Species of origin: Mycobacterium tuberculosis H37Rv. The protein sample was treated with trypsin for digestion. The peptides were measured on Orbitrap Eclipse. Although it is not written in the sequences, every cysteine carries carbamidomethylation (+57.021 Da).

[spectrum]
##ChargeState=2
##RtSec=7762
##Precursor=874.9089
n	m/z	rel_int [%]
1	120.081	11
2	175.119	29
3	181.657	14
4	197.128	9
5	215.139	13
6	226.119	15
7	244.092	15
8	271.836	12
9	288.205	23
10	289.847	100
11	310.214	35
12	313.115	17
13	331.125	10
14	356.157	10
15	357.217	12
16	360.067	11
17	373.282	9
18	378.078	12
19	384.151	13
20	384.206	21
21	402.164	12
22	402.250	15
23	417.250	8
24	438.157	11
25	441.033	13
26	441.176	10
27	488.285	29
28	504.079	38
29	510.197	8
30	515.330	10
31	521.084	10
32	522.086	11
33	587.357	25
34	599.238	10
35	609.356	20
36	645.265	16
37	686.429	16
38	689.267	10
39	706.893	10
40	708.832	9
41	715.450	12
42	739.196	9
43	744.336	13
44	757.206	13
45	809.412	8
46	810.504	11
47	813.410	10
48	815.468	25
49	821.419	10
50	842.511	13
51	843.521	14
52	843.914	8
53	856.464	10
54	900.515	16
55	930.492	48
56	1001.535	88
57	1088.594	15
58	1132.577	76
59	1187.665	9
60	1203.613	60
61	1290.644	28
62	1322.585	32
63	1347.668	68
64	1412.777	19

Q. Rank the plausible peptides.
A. DGTGAGSAMADEVVAEIR - very high, 99%

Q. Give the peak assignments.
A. y9 at 1001.535, y10 at 1132.577, y13 at 1347.668, y11 at 1203.613, y8 at 930.492, y1 at 175.119, y4 at 488.285, y12 at 1290.644, y5 at 587.357, y7 at 815.468, y2 at 288.205, b4-H2O at 313.115, y6 at 686.429, b5-H2O at 384.151, b5 at 402.164, b4 at 331.125, b6-H2O at 441.176, b8-H2O at 599.238, y3 at 417.250

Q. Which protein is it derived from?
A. Putative short-chain type dehydrogenase/reductase Rv0148 (Rv0148, P96825), residues 43 to 60.

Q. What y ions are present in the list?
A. y1, y2, y3, y4, y5, y6, y7, y8, y9, y10, y11, y12 and y13.